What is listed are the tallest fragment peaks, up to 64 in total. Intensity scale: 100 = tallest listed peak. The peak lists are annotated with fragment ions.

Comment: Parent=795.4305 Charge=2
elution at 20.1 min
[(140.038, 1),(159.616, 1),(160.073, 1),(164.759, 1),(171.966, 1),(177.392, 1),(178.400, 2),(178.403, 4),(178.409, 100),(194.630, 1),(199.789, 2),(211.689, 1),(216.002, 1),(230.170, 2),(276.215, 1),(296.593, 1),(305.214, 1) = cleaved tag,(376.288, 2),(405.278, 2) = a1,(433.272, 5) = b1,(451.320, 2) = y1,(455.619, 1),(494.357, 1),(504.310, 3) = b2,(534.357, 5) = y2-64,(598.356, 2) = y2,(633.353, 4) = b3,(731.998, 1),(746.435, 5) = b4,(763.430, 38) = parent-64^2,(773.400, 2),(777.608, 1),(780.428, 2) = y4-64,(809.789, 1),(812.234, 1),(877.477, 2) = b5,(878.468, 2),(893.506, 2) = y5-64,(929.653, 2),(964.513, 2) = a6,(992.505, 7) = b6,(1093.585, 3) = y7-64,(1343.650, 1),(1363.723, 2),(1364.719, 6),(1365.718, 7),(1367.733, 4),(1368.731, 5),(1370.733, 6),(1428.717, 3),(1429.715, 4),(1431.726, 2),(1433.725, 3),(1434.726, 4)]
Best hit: [TMTpro]-QAEIMDM[Oxidation]K[TMTpro]
Certainty: 90%
Modifications: a TMTpro tag on the N-terminus, oxidation on M7 and a TMTpro tag on K8 | Monoisotopic mass: 1588.8450 Da | Share of listed intensity explained: 32% | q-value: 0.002 | Protein: Charged multivesicular body protein 2a (CHMP2A, O43633) | Order not fixed by the main ion series: none

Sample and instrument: The sample derives from Homo sapiens. Sample conditions: strain: HCT116; material: cell lysate; extract: soluble fraction after 48-58 °C heat gradient; multiplexed treatments: water control, O-acetyl-ADP-ribose, ADP-ribose, nicotinamide, NAD, AMP (1 mM each). Peptides were generated by digestion with trypsin. MS instrument: Orbitrap Fusion Lumos | fragmentation: HCD.